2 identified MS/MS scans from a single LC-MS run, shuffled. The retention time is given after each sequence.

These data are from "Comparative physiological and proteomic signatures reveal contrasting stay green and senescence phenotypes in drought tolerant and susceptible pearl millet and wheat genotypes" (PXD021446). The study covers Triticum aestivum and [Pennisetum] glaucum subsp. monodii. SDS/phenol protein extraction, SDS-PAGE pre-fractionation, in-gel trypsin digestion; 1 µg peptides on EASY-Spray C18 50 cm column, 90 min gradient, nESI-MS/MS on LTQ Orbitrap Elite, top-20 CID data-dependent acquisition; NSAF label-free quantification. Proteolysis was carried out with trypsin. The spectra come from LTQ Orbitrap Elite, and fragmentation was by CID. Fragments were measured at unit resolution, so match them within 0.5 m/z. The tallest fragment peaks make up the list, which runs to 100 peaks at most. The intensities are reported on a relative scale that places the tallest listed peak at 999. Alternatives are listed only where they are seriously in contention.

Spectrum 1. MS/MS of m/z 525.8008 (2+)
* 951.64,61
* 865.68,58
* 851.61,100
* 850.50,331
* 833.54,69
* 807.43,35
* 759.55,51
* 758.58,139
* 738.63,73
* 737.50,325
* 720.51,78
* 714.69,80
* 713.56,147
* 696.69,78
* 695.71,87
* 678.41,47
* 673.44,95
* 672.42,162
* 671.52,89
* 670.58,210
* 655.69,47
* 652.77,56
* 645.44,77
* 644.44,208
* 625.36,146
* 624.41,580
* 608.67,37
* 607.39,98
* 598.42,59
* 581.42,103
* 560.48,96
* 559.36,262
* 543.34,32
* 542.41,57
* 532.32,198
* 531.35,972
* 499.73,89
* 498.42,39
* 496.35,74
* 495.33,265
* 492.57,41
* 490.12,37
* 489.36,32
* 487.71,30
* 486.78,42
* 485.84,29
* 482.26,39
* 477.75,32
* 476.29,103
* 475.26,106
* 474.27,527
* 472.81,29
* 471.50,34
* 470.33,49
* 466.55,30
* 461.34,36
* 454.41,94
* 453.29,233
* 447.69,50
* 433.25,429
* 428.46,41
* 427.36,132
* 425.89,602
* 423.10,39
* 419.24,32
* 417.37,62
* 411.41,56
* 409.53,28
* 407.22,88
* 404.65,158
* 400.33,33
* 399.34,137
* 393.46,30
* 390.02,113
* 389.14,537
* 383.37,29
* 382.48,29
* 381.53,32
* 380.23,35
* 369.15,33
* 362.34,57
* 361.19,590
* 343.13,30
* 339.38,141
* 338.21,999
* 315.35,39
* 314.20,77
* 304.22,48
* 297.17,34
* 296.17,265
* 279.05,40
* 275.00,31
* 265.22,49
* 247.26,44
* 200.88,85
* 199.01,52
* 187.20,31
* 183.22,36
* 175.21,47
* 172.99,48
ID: VTLIK(+43.01)DYR, probability 90%
Marked peaks: y2+ 338.21 | y6++ 425.89 | y4+ 624.41 | y6+ 850.50 | y5+ 737.50 | y3+ 453.29 | b6+ 713.56 | y4+ M+1 625.36 | a4+ 399.34 | b4+ 427.36 | b5-NH3+ 581.42 | y6+ M+1 851.61 | y4-NH3+ 607.39 | y3+ M+1 454.41 | b6+ M+1 714.69 | b3+ 314.20 | y5+ M+1 738.63 | y6-NH3+ 833.54 | y7+ 951.64 | b5+ 598.42 | y1+ 175.21 | b4+ M+1 428.46 | b2-H2O+ 183.22
Recorded at 68.4 min

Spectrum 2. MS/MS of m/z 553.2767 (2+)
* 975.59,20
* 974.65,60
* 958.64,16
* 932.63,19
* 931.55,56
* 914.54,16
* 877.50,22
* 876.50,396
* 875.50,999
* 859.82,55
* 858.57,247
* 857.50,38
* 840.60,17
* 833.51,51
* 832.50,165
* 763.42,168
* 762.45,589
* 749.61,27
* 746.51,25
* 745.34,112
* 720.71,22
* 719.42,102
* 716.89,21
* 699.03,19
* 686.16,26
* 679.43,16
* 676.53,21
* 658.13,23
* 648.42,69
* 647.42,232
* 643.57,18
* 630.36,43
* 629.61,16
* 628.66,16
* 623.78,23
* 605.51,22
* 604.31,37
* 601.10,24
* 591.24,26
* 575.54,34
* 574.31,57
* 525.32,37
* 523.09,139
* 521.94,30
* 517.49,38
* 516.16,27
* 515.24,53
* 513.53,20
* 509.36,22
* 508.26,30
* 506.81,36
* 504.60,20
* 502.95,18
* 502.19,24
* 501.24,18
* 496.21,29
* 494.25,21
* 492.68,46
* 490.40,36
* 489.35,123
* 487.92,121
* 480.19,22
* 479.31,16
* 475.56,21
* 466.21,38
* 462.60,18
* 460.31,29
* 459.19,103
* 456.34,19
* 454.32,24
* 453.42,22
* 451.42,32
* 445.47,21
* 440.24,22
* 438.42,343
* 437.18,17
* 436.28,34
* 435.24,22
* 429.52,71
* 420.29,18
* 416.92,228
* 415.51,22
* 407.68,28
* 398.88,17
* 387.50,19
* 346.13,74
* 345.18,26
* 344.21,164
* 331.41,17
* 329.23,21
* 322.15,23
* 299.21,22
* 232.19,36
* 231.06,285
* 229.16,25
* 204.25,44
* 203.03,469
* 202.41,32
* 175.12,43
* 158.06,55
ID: MVLDDWK(+43.01)R, probability 90%
Marked peaks: y6+ 875.50 | y5+ 762.45 | a2+ 203.03 | y6+ M+1 876.50 | y6++ 438.42 | b2+ 231.06 | y6-NH3+ 858.57 | y4+ 647.42 | y5+ M+1 763.42 | b3+ 344.21 | y7++ 487.92 | y5-NH3+ 745.34 | b4+ 459.19 | y2+ 346.13 | y4+ M+1 648.42 | y7+ 974.65 | b5+ 574.31 | b7+ 931.55 | y4-NH3+ 630.36 | y1+ 175.12 | y6-H2O+ 857.50 | b4+ M+1 460.31 | y5-NH3+ M+1 746.51 | y2-NH3+ 329.23 | y7+ M+1 975.59 | b7+ M+1 932.63
Recorded at 78.5 min